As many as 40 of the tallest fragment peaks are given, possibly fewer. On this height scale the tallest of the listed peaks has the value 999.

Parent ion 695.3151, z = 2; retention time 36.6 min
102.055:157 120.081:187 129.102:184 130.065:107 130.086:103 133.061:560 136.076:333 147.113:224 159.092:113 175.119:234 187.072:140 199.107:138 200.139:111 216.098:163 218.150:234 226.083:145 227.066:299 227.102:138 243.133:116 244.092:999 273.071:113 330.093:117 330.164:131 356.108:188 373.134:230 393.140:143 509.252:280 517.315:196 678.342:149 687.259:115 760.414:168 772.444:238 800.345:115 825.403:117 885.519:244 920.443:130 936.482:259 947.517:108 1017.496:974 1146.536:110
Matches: {"DQEPC(cam)GWWLAK": "almost certain, 99%"}
Mods: carbamidomethylation on C5; Explained intensity: 60%; Cleavages seen: 7 of 10; Protein match: RNA-binding protein FXR1 (FXR1, P51114); Protein's organism: Homo sapiens; Stretches of unproven order: D1-Q2, G6-W7, W8-L9
Ions assigned: {"244.092": "b2", "1017.496": "y8", "227.066": "b2-NH3", "509.252": "y8++", "218.150": "y2", "373.134": "b3", "147.113": "y1", "517.315": "y4", "356.108": "b3-NH3", "129.102": "y1-H2O", "760.414": "y6", "216.098": "a2", "102.055": "Imm-E", "226.083": "b2-H2O", "199.107": "internal EP-CO", "227.102": "internal EP", "920.443": "y7", "159.092": "Imm-W", "200.139": "y2-H2O", "1146.536": "y9", "130.086": "y1-NH3"}

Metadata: Source species: Homo sapiens. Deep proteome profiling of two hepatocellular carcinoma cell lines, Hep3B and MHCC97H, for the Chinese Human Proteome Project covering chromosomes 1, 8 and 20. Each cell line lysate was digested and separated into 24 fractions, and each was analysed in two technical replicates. Conditions of this sample: run type: fraction series; strain: Hep3B; material: cells; health: hepatocellular carcinoma; method: Q Exactive, data-dependent LC-MS/MS; fraction: fraction 6. The method of fragmentation was HCD.